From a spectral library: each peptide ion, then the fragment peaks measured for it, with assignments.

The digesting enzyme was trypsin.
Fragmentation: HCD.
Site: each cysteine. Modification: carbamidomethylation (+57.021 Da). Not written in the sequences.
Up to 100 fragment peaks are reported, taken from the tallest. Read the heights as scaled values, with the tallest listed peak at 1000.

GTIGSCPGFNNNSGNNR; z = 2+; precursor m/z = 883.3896
168.427   33
175.119   45 y1
254.150   62 b3-H2O
445.149   56
460.226   54 y4
540.224   51
547.260   48 y5
558.234   102 b6-H2O
595.771   290 y11^2+
638.716   39
644.293   42
675.786   71 y12^2+
775.347   101 y7
874.881   37 prec-NH3^2+
889.392   183 y8
1036.453   86 y9
1093.467   86
1094.485   72
1173.506   106 y11-NH3
1190.533   1000 y11
1333.543   43 y12-NH3
1350.566   111 y12
1351.566   131 y12 iso1
1437.585   52 y13
1438.600   53 y13 iso1
1494.603   109
ID confidence: 99%

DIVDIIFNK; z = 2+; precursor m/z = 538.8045
115.674   51
115.733   61
120.081   186 imm. F
129.103   230 y1-H2O
130.087   118 y1-NH3
131.082   79
136.076   97
138.862   50
147.113   130 y1
159.077   138
173.129   73
191.217   56
201.124   1000 a2
209.104   74
229.119   342 b2
261.156   114 y2
265.583   56
328.187   138 b3
336.532   55
368.961   61
408.225   238 y3
441.263   54
521.306   109 y4
605.355   82
634.400   75 y5
749.424   156 y6
807.414   141
848.492   216 y7
1109.737   66
ID confidence: 99%

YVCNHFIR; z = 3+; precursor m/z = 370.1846
117.103   46
119.049   55
120.081   36 imm. F
129.102   95
133.043   64 imm. C(cam)
136.076   1000 imm. Y
136.089   46
147.045   72
147.113   33
175.119   146 y1
207.117   21
212.933   98
227.227   23
235.144   163 a2
260.106   24 internal-VC
286.670   72 y4^2+
288.204   95 y2
289.874   27
333.884   126
334.881   52
343.690   56 y5^2+
351.893   122
385.261   28
394.133   25
398.160   24
406.189   29
406.686   37
412.140   37 internal-CNH
415.196   140 y6-NH3^2+
423.707   210 y6^2+
427.230   24
435.272   148 y3
473.242   83 y7^2+
505.773   23
514.183   26
559.201   25
572.332   113 y4
686.372   160 y5
846.410   51 y6
847.400   40
ID confidence: 99%

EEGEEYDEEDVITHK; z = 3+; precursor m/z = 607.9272
159.077   225 internal-EG-CO
166.000   82
167.083   188
170.046   182
173.130   69
175.120   130
181.060   97
183.114   73
187.072   1000 internal-EG
195.077   268
200.139   87
201.124   129
213.088   379
216.099   129
217.082   89 internal-DE-CO
223.072   149
228.135   182
231.099   362 a2
237.135   91
239.115   264 internal-TH
241.082   785 b2-H2O
244.093   98
245.078   244 internal-DE
247.110   173
251.104   88 internal-YD-CO
252.110   131
259.094   241 b2
261.156   110
265.120   219 internal-EY-CO
266.161   122 y2-H2O
270.111   72
275.104   100 internal-EY-H2O
278.988   62
279.098   170 internal-YD
284.173   367 y2
293.113   72 internal-EY
298.104   429 b3-H2O
316.115   372 b3
349.173   77
356.113   88
382.727   78
385.217   631 y3
386.225   94
390.131   134 internal-EYD-H2O
408.142   115 internal-EYD
409.138   115
427.148   138 b4-H2O
457.733   118
476.741   139 y8-H2O^2+
485.748   140 y8^2+
498.307   545 y4
503.274   81
514.302   121
517.538   68
536.240   84
543.260   207 y9^2+
552.736   85
591.274   77
597.375   200 y5
617.328   87
624.792   210 y10^2+
627.380   98
663.348   232
680.313   176 y11-H2O^2+
689.827   92
694.397   76 y6-H2O
712.406   440 y6
713.400   194
745.389   180
777.386   159
841.444   440 y7
852.276   72
858.468   124
878.475   81
914.452   108
952.473   133 y8-H2O
970.487   352 y8
987.504   155
1015.559   77
1068.500   95 y9-NH3
1085.513   492 y9
1086.531   89
1087.536   100
1101.556   179
1248.583   162 y10
1249.571   90
ID confidence: 99%

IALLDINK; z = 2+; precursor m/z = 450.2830
101.071   172
104.053   95
110.072   187
110.668   47
120.081   949
126.056   65
129.102   682 y1-H2O
130.086   304 y1-NH3
136.076   574
147.113   559 y1
156.016   48
157.134   1000 a2
170.093   100
171.077   137
173.129   244
175.119   149
185.129   856 b2
185.165   756
189.087   52
198.088   114
199.072   57
199.181   452
200.140   71
201.124   178
204.136   48
213.160   349
215.138   68
223.108   472
226.120   81
227.176   182
228.136   78
229.119   108
232.141   477
233.166   112
243.138   81
244.130   104 y2-NH3
260.198   112
261.157   594 y2
262.121   100
267.304   47
277.272   53
288.204   69
292.165   69
293.157   68
298.214   101 b3
310.178   243
311.174   106
326.247   63
342.203   308 internal-LLD
345.224   64
347.170   92
356.978   63
374.241   305 y3
375.200   66
407.191   64
410.233   54
413.242   240 internal-ALLD
424.222   254
427.295   64
441.233   254
460.254   263
474.268   104
489.267   432 y4
520.352   62
571.288   376
573.345   288
587.356   76
602.353   498 y5
649.392   81
684.375   107
686.422   681
700.436   171
715.437   709 y6
735.348   67
771.408   126
786.473   610 y7
ID confidence: 99%